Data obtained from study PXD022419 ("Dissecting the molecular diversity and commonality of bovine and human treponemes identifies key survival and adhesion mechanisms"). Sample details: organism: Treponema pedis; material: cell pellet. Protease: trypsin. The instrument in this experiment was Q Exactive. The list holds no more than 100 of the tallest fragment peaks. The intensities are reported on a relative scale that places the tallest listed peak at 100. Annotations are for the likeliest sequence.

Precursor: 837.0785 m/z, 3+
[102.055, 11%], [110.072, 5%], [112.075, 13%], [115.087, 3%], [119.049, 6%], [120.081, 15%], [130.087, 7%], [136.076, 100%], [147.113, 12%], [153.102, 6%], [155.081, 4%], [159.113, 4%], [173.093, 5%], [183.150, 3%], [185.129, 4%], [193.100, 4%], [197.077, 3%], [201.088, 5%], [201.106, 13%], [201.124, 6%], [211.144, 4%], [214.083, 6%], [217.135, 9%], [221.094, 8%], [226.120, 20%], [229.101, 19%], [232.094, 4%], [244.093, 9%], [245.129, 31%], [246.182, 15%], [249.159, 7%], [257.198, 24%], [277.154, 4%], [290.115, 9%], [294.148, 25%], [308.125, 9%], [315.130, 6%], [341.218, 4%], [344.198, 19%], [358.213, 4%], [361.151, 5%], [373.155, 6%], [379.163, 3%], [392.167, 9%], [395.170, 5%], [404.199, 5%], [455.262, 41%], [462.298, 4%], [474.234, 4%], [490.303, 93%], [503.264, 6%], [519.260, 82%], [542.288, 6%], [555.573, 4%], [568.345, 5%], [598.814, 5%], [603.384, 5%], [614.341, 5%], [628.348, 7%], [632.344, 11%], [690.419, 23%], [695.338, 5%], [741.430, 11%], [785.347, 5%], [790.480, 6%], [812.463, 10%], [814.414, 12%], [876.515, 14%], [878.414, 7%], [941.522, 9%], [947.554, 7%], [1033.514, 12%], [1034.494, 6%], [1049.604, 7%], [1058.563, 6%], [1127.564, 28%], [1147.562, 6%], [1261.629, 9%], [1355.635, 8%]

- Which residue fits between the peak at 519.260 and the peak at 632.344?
  Gap 113.084: leucine or isoleucine (L/I), residue mass 113.084.

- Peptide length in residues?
  21 residues.

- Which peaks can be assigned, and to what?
  147.113 -> y1, 294.148 -> y2, 519.260 -> y4, 632.344 -> y5, 878.414 -> y7, 628.348 -> b5, 741.430 -> b6, 812.463 -> b7, 941.522 -> b8, 1127.564 -> b10, 130.087 -> y1-NH3, 404.199 -> y3-H2O, 455.262 -> y4-CH4SO, 568.345 -> y5-CH4SO, 814.414 -> y7-CH4SO, 373.155 -> internal-PQM(+15.99), 392.167 -> internal-PMY, 102.055 -> imm(E), 136.076 -> imm(Y)

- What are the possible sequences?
  KAWEILAEDAPMYIMDIPQM(+15.99)K (0.99)
Likely co-fragmented peptide: YGSALISHGFLNEATASVSLPFVK, charge 3, m/z 836.78; its peaks: 221.094 -> b2, 246.182 -> y2, 308.125 -> b3, 379.163 -> b4, 490.303 -> y4, 603.384 -> y5, 690.419 -> y6, 876.515 -> y8, 947.554 -> y9, 1033.514 -> b10